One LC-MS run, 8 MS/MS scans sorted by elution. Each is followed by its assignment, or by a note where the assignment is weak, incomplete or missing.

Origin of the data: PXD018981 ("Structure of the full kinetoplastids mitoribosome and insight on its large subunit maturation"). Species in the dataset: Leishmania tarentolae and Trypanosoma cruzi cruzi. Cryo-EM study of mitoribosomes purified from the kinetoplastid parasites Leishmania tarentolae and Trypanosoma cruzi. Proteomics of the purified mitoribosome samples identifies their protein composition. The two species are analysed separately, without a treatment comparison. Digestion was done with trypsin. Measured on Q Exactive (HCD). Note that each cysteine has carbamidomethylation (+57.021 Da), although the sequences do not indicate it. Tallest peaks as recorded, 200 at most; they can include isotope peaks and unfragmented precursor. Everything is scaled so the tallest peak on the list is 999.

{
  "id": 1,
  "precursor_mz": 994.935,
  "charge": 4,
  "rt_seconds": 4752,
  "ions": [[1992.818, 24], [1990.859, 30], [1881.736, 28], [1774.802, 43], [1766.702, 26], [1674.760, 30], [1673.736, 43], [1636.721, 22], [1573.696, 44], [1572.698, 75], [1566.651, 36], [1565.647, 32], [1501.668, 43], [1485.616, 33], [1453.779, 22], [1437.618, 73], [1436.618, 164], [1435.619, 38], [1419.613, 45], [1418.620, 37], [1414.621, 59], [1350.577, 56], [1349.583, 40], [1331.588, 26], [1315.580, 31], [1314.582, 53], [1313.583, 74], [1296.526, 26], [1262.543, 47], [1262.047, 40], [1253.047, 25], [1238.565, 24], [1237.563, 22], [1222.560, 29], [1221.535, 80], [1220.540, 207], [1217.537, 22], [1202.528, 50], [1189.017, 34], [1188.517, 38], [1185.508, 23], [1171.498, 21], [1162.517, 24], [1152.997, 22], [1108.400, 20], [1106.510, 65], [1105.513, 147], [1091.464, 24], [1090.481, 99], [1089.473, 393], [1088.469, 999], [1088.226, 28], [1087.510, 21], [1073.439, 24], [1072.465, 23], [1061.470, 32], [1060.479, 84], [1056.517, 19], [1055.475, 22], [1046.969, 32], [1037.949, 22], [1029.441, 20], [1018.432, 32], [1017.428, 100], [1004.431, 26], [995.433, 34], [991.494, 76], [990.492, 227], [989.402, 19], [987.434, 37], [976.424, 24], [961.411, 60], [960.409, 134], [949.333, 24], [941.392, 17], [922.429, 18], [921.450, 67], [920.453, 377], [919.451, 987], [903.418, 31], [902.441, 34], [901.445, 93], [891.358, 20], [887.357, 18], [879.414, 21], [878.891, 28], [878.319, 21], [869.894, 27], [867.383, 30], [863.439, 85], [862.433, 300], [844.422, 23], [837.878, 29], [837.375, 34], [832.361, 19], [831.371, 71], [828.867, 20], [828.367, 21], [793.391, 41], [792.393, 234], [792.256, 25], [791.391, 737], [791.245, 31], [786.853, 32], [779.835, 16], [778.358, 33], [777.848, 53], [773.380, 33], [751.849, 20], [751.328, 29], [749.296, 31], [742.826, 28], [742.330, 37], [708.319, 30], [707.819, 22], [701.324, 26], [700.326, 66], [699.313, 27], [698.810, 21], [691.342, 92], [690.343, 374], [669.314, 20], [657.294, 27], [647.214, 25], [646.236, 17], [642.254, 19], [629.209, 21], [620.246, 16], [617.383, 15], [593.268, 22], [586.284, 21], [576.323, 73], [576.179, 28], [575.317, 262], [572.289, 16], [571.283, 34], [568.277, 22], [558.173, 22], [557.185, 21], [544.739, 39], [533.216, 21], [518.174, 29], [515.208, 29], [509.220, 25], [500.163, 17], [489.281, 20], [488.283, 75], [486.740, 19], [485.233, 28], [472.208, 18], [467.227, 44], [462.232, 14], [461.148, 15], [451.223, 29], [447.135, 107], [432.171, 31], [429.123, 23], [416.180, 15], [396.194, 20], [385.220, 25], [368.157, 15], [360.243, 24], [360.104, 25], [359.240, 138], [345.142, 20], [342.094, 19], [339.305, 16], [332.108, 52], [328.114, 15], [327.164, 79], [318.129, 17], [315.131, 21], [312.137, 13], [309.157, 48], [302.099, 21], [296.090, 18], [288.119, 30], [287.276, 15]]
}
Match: VREGEEMEGAP(+15.99)QTSATTSETSGSAESEDDAGATDSEIAR selected as M+2 - 0.90
Protein's organism: Leishmania tarentolae
Precursor neutral mass: 3975.711 Da (M+2 peak)
Matched peaks: 359.240 y3, 488.283 y4, 575.317 y5, 690.343 y6, 791.391 y7, 396.194 y7 2+, 862.433 y8, 919.451 y9, 990.492 y10, 1105.513 y11, 1220.540 y12, 1349.583 y13, 1436.618 y14, 1565.647 y15, 385.220 b3, 571.283 b5, 700.326 b6, 831.371 b7, 960.409 b8, 1017.428 b9, 509.220 b9 2+, 1088.469 b10, 544.739 b10 2+, 773.380 y7-H2O, 844.422 y8-H2O, 901.445 y9-H2O, 451.223 y9-H2O 2+, 486.740 y10-H2O 2+, 1087.510 y11-H2O, 1202.528 y12-H2O, 1331.588 y13-H2O, 1418.620 y14-H2O, 1060.479 a10, 288.119 internal SAE, 302.099 internal DDA, 315.131 internal DAGA, 318.129 internal TSE, 332.108 internal SED, 342.094 internal EDD-H2O, 345.142 internal GSAE, 360.104 internal EDD, 447.135 internal SEDD, 360.243 y3 isotope, 572.289 b5 isotope, 576.323 y5 isotope, 691.342 y6 isotope, 701.324 b6 isotope, 792.393 y7 isotope, 793.391 y7 2nd isotope, 863.439 y8 isotope, 902.441 y9-H2O isotope, 920.453 y9 isotope, 921.450 y9 2nd isotope, 961.411 b8 isotope, 991.494 y10 isotope, 1018.432 b9 isotope, 1089.473 b10 isotope, 1090.481 b10 2nd isotope, 1106.510 y11 isotope, 1221.535 y12 isotope, 1350.577 y13 isotope, 1419.613 y14-H2O isotope, 1437.618 y14 isotope, 1566.651 y15 isotope

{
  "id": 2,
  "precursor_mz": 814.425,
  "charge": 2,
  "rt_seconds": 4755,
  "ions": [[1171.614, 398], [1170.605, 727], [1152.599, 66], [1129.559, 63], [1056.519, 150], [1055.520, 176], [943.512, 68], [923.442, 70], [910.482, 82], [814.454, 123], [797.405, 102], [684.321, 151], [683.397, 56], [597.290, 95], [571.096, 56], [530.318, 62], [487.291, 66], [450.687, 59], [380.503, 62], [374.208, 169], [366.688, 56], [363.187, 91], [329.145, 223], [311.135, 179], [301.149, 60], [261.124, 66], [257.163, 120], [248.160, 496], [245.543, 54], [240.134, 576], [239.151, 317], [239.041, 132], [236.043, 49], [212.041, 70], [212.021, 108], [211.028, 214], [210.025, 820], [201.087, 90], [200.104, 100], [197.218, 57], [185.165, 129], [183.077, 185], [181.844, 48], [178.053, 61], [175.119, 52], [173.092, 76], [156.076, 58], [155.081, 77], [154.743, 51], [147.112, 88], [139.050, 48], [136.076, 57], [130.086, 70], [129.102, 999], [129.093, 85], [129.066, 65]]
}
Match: EAQKPYLISYADTK selected as M+1 - 0.99
Protein's organism: Leishmania tarentolae
Precursor neutral mass: 1626.835 Da (M+1 peak)
Matched peaks: 147.112 y1, 248.160 y2, 363.187 y3, 597.290 y5, 684.321 y6, 797.405 y7, 910.482 y8, 1170.605 y10, 201.087 b2, 329.145 b3, 129.102 y1-H2O, 130.086 y1-NH3, 1152.599 y10-H2O, 183.077 b2-H2O, 311.135 b3-H2O, 173.092 a2, 301.149 a3, 374.208 internal PYL, 487.291 internal PYLI, 136.076 immonium Y, 1171.614 y10 isotope

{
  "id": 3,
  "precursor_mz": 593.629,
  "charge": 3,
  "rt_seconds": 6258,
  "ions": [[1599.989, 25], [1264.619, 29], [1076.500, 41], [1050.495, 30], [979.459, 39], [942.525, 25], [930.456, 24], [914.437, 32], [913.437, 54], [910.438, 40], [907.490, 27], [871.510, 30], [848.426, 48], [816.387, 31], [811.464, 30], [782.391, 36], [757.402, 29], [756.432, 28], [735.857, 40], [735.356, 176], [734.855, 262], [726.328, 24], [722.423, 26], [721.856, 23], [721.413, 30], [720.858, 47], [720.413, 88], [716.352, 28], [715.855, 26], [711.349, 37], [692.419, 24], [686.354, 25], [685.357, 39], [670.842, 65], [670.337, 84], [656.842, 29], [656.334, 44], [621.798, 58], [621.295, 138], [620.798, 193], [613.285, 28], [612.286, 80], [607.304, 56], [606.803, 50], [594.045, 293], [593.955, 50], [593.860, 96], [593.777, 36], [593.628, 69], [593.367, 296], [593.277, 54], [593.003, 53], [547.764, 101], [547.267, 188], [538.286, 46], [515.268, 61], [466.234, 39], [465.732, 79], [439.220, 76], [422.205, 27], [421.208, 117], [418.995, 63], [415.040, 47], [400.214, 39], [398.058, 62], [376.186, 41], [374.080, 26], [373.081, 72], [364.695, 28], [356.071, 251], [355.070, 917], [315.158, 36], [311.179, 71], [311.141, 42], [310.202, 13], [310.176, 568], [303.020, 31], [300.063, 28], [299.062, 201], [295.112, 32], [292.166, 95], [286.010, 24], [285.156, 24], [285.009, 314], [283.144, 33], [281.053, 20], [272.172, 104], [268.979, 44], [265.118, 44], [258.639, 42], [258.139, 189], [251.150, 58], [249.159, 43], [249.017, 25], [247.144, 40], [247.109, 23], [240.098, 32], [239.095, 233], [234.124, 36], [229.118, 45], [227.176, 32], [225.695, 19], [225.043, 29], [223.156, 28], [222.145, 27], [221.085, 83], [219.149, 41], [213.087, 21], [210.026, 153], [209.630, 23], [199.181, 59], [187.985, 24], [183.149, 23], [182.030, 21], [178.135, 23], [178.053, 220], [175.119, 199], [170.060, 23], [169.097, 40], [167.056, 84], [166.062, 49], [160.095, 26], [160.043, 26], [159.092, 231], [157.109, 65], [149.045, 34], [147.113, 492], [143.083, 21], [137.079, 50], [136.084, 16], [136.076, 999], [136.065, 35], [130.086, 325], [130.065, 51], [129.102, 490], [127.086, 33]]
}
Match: RRSDNVAMYFVEYK selected as M+1 - 0.99
Protein's organism: Leishmania tarentolae
Precursor neutral mass: 1777.865 Da (M+1 peak)
Matched peaks: 147.113 y1, 310.176 y2, 439.220 y3, 538.286 y4, 685.357 y5, 848.426 y6, 979.459 y7, 1050.495 y8, 157.109 b2 2+, 515.268 b4, 258.139 b4 2+, 315.158 b5 2+, 364.695 b6 2+, 400.214 b7 2+, 930.456 b8, 465.732 b8 2+, 547.267 b9 2+, 620.798 b10 2+, 670.337 b11 2+, 734.855 b12 2+, 816.387 b13 2+, 129.102 y1-H2O, 130.086 y1-NH3, 292.166 y2-H2O, 421.208 y3-H2O, 612.286 b5-NH3, 711.349 b6-NH3, 782.391 b7-NH3, 913.437 b8-NH3, 1076.500 b9-NH3, 219.149 internal FV-CO, 229.118 internal VE, 247.144 internal FV, 283.144 internal YF-CO, 285.156 internal NVA, 295.112 internal MY, 311.141 internal YF, 376.186 internal FVE, 136.076 immonium Y, 137.079 immonium Y isotope, 258.639 b4 2+ isotope, 311.179 y2 isotope, 466.234 b8 2+ isotope, 547.764 b9 2+ isotope, 613.285 b5-NH3 isotope, 621.295 b10 2+ isotope, 621.798 b10 2+ 2nd isotope, 670.842 b11 2+ isotope, 686.354 y5 isotope, 735.356 b12 2+ isotope, 735.857 b12 2+ 2nd isotope, 914.437 b8-NH3 isotope

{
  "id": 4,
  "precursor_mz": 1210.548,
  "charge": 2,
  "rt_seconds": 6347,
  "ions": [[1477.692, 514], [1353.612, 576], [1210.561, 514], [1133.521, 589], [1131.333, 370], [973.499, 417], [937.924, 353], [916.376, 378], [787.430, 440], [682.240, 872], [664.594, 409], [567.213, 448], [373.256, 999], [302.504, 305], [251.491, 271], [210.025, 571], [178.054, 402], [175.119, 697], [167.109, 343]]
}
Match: ADNHEDLFSEKCADEVADVVR selected as M+1 - 0.90
Protein's organism: Leishmania tarentolae
Precursor neutral mass: 2419.081 Da (M+1 peak)
Matched peaks: 175.119 y1, 373.256 y3, 787.430 y7, 973.499 y9, 1133.521 y10, 1477.692 y13, 567.213 b5, 682.240 b6

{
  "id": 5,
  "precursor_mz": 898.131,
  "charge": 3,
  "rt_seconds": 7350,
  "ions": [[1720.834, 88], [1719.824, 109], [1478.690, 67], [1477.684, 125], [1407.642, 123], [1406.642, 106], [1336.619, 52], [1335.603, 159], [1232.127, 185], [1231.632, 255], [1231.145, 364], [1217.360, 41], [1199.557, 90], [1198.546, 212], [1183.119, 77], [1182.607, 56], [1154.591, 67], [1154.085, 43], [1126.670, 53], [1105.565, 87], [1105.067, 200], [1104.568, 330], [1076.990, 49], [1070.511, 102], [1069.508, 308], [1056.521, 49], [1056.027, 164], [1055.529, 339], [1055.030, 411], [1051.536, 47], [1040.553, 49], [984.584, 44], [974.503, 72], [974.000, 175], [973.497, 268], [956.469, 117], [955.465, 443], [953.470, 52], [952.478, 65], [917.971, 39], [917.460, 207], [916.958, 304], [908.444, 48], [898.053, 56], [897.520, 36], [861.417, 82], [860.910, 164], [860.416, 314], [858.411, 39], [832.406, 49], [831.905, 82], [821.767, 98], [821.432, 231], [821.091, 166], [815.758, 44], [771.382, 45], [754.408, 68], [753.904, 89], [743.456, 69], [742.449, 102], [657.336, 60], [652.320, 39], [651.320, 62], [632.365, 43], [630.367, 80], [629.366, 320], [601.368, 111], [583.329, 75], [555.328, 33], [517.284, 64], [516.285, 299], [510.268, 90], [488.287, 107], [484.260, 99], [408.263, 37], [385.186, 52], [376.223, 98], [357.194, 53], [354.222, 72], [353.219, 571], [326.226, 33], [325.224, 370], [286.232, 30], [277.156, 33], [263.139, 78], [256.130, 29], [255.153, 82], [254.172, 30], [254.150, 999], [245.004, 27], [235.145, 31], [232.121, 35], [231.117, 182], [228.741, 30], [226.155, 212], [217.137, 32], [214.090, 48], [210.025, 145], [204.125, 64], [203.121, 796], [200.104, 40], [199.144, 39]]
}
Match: VMPGVVYLIGGKAAHENPSNFTAYR selected as M+1 - 0.99
Protein's organism: Leishmania tarentolae
Precursor neutral mass: 2691.371 Da (M+1 peak)
Matched peaks: 510.268 y4, 657.336 y5, 771.382 y6, 858.411 y7, 955.465 y8, 1069.508 y9, 1198.546 y10, 1335.603 y11, 1406.642 y12, 1477.684 y13, 831.905 y15 2+, 1719.824 y16, 860.416 y16 2+, 916.958 y17 2+, 973.497 y18 2+, 1055.030 y19 2+, 1104.568 y20 2+, 1182.607 y22 2+, 1231.145 y23 2+, 821.091 y23 3+, 231.117 b2, 484.260 b5, 583.329 b6, 908.444 y17-NH3 2+, 203.121 a2, 199.144 internal VV, 235.145 internal VY-CO, 254.150 internal PGV, 263.139 internal VY, 277.156 internal YL, 353.219 internal PGVV, 376.223 internal VYL, 516.285 internal PGVVY, 629.366 internal PGVVYL, 204.125 a2 isotope, 232.121 b2 isotope, 255.153 internal PGV isotope, 354.222 internal PGVV isotope, 517.284 internal PGVVY isotope, 630.367 internal PGVVYL isotope, 821.432 y23 3+ isotope, 821.767 y23 3+ 2nd isotope, 832.406 y15 2+ isotope, 860.910 y16 2+ isotope, 861.417 y16 2+ 2nd isotope, 917.460 y17 2+ isotope, 956.469 y8 isotope, 974.000 y18 2+ isotope, 974.503 y18 2+ 2nd isotope, 1055.529 y19 2+ isotope, 1056.027 y19 2+ 2nd isotope, 1056.521 y19 2+ 3rd isotope, 1070.511 y9 isotope, 1105.067 y20 2+ isotope, 1105.565 y20 2+ 2nd isotope, 1183.119 y22 2+ isotope, 1199.557 y10 isotope, 1407.642 y12 isotope, 1478.690 y13 isotope, 1720.834 y16 isotope

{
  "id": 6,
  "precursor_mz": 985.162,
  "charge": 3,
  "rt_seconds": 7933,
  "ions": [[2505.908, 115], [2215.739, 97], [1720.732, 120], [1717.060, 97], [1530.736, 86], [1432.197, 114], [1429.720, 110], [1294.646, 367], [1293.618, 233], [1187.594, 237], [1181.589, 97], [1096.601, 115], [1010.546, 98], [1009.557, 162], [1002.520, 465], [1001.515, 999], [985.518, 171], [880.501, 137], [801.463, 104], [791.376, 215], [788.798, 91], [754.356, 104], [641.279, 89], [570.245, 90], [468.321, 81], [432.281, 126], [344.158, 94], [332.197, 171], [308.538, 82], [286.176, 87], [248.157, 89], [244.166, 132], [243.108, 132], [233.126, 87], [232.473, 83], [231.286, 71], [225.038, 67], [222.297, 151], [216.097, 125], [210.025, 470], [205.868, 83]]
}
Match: IAFIAQHVEN(+0.98)GLQTGGQWPLDEDALTK selected as M+1 - 0.90
Protein's organism: Leishmania tarentolae
Precursor neutral mass: 2952.464 Da (M+1 peak)
Matched peaks: 248.157 y2, 432.281 y4, 791.376 y7, 1001.515 y9, 1187.594 y10, 1530.736 y14, 332.197 b3, 880.501 b8, 1009.557 b9, 1181.589 b11, 216.097 internal TGG, 243.108 internal GGQ, 286.176 internal ALT, 344.158 internal QTGG, 641.279 internal PLDEDA, 1002.520 y9 isotope

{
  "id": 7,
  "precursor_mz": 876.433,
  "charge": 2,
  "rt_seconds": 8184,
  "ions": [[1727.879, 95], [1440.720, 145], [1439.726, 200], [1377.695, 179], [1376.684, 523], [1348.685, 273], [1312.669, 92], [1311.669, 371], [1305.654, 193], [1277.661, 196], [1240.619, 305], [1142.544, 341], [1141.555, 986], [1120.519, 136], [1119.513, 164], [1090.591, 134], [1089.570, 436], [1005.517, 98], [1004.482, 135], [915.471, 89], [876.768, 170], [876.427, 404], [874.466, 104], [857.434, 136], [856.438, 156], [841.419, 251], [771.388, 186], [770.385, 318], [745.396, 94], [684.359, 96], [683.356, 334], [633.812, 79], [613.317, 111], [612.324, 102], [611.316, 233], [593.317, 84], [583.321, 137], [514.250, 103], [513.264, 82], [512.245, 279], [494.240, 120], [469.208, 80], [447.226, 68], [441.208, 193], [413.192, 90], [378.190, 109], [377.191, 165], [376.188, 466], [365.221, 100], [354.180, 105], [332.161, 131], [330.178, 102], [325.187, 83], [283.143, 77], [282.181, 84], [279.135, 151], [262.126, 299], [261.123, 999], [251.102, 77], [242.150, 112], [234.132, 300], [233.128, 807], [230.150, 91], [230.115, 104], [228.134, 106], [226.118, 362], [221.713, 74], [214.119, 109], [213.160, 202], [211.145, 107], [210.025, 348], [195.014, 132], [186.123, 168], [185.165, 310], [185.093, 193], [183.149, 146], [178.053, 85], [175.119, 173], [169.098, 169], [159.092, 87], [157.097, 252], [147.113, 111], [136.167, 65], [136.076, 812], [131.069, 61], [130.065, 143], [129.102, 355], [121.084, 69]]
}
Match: SPQQAVPEVSFLAPYP, carrying a sodium ion in place of a proton (+21.982 Da) at an undetermined site - 0.90
Protein's organism: Leishmania tarentolae
Precursor neutral mass: 1750.851 Da
Matched peaks: 279.135 y2, 376.188 y3, 447.226 y4, 1141.555 y10, 1240.619 y11, 1311.669 y12, 1439.726 y13, 185.093 b2, 441.208 b4, 512.245 b5, 611.316 b6, 1305.654 b12, 1376.684 b13, 261.123 y2-H2O, 494.240 b5-H2O, 593.317 b6-H2O, 157.097 a2, 583.321 a6, 1277.661 a12, 1348.685 a13, 282.181 internal LAP, 332.161 internal APY, 354.180 internal PQQ, 136.076 immonium Y, 262.126 y2-H2O isotope, 377.191 y3 isotope, 612.324 b6 isotope, 1312.669 y12 isotope, 1377.695 b13 isotope, 1440.720 y13 isotope

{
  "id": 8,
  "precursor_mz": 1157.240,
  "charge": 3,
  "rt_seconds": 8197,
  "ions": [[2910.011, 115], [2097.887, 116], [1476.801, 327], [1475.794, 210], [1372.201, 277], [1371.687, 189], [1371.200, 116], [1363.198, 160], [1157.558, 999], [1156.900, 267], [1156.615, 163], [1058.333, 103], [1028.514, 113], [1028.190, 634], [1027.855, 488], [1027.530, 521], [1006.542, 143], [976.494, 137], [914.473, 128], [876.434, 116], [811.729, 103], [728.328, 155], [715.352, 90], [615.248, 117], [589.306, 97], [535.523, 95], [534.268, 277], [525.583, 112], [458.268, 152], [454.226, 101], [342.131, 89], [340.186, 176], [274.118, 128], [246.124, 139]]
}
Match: SWDPEIPLFLEDVDEFGRPPRPVAGDMVER selected as M+1 - 0.60 / something unlisted - 0.40
Precursor neutral mass: 3468.698 Da (M+1 peak)
Matched peaks: 534.268 y4, 876.434 y8, 1371.200 y24 2+, 1027.530 y27 3+, 274.118 b2, 615.248 b5, 728.328 b6, 246.124 a2, 340.186 internal PEI, 342.131 internal DPE, 1027.855 y27 3+ isotope, 1028.190 y27 3+ 2nd isotope